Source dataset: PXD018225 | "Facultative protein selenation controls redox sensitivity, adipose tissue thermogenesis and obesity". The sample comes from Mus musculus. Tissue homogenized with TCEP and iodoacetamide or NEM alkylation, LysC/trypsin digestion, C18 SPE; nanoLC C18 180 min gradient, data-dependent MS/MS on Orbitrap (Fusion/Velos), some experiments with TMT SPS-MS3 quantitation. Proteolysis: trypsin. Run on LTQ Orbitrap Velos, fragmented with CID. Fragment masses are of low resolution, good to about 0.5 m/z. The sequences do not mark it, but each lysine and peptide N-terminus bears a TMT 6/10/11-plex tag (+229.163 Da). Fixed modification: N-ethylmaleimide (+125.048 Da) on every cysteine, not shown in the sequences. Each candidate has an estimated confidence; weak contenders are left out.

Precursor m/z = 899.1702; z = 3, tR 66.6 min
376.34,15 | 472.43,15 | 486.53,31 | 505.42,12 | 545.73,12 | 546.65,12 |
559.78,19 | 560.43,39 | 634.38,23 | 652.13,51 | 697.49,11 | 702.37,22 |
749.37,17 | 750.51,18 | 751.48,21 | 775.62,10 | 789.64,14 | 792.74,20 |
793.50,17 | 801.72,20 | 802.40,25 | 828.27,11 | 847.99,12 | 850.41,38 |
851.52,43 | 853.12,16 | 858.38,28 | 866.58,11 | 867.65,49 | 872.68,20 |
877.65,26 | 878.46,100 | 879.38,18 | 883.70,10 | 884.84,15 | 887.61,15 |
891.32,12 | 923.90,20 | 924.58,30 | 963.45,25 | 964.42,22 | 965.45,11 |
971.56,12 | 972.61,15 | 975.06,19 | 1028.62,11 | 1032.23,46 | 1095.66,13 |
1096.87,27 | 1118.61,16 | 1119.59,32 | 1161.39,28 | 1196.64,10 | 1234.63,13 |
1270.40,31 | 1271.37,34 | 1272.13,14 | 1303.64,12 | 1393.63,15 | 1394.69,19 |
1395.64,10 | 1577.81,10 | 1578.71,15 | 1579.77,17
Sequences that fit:
1. STKPVFPSPTTMLTDEEK [0.99]
PTMs: only the fixed ones
Molecular formula: C112[13C]12H202N23[15N]3O37S
Error: +4.8 ppm
Share of listed intensity explained: 28%
Protein match: Ubiquitin carboxyl-terminal hydrolase 8 (Usp8, Q80U87)
Residues the ladder does not order: S1-K3, P7-S8, P9-T11
Peak annotations: y1 376.34 | y2 505.42 | y3 634.38 | y4 749.37 | y5 850.41 | y6 963.45 | y10 1393.63 | y10²⁺ 697.49 | y12 1577.81 | y12²⁺ 789.64 | b3 775.62 | b4 872.68 | b5 971.56 | b5²⁺ 486.53 | b6 1118.61 | b6²⁺ 559.78 | b8²⁺ 652.13 | b11²⁺ 801.72 | b13²⁺ 923.90